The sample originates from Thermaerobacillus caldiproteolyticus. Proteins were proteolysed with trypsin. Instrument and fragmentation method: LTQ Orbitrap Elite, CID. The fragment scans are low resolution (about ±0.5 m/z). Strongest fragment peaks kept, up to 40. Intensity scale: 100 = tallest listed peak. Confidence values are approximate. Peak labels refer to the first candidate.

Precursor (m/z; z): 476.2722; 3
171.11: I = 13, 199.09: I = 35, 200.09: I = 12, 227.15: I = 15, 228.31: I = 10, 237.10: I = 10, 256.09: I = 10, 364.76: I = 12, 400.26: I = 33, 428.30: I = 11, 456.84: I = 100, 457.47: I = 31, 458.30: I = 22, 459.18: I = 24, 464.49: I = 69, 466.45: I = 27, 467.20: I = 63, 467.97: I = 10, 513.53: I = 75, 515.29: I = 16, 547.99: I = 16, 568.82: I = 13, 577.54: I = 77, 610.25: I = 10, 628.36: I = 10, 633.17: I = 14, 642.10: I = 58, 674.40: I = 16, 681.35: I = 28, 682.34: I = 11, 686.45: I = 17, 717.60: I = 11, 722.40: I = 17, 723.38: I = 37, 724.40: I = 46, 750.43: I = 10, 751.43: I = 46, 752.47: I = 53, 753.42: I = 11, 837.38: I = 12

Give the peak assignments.
456.84 → y8^2
577.54 → y10^2
513.53 → y9^2 or y4
642.10 → y11^2
400.26 → y7^2
681.35 → b7-H2O
515.29 → b5
364.76 → y6^2
682.34 → b7-H2O+i
256.09 → b3-H2O
628.36 → b6

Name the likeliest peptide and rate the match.
1) GSEQILANTPLKR 99%

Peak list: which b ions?
b5 and b6.